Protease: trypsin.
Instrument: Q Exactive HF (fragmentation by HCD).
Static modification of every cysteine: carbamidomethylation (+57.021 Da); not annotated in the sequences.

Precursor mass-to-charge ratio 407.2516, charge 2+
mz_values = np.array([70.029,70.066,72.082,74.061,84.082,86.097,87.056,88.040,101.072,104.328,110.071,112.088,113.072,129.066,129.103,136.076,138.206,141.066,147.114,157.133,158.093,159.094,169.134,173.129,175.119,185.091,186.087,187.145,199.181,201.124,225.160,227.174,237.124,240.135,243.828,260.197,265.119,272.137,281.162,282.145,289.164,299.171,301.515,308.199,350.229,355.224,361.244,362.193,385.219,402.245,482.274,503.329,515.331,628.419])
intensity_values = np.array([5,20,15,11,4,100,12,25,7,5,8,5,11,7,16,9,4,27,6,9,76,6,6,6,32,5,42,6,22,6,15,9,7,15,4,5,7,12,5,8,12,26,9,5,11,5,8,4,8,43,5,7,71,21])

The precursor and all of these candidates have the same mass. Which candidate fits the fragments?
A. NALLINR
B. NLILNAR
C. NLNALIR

NALLINR, labeled A. Matched b and y fragment ions: 8 for A, 2 for B and 2 for C.

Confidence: 99%
Identified fragments: {"86.097": "imm L/I", "87.056": "a1", "112.088": "imm R-NH3", "158.093": "a2", "175.119": "y1", "186.087": "b2", "199.181": "int LL-CO", "227.174": "int LL", "272.137": "y2-NH3", "281.162": "b3-H2O", "282.145": "b3-NH3", "289.164": "y2", "299.171": "b3", "350.229": "y6^2+", "385.219": "y3-NH3", "402.245": "y3", "515.331": "y4", "628.419": "y5"}